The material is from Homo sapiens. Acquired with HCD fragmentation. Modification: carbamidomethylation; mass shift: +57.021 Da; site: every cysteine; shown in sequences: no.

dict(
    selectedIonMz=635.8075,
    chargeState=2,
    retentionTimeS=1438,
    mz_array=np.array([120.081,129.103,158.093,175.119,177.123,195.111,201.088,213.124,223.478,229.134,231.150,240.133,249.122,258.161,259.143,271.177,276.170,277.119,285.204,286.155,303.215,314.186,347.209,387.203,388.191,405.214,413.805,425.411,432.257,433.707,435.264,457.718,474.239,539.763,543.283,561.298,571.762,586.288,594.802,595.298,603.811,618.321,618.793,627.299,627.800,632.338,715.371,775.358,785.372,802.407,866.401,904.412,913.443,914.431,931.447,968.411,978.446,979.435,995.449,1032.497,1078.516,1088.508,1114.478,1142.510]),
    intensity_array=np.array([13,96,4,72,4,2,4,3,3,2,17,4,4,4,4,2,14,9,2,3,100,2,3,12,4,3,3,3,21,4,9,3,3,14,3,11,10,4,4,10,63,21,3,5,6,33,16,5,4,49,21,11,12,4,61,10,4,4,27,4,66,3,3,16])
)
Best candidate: KFESM[Oxidation]AEEKR (0.99)
Formula: C53H87N15O19S
Theoretical neutral mass: 1269.6023 Da
Error: -1.5 ppm
Share of listed intensity explained: 75%
Bonds covered: 8 of 9
Protein: Hematopoietic lineage cell-specific protein (HCLS1, P14317)
Position in protein: 241-250
Protein's organism: Homo sapiens
Neutral mass: 1269.600 Da
Ions assigned: 120.081 is immonium F, 158.093 is y1-NH3, 175.119 is y1, 201.088 is int(AE), 249.122 is int(FE-CO), 258.161 is b2-H2O, 259.143 is b2-NH3, 276.170 is b2, 277.119 is int(FE), 285.204 is y2-H2O, 303.215 is y2, 387.203 is b3-H2O, 388.191 is b3-NH3, 405.214 is b3, 432.257 is y3, 433.707 is y7++, 474.239 is b4-H2O, 539.763 is y9-CH4SO++, 543.283 is y4-H2O, 561.298 is y4, 571.762 is y9++, 603.811 is p-CH4SO++, 627.299 is p-NH3++, 627.800 is p-NH3++ isotope, 632.338 is y5, 715.371 is y6-CH4SO, 775.358 is b7-CH4SO, 802.407 is y7-CH4SO, 866.401 is y7, 904.412 is b8-CH4SO, 931.447 is y8-CH4SO, 968.411 is b8, 995.449 is y8, 1032.497 is b9-CH4SO, 1078.516 is y9-CH4SO, 1142.510 is y9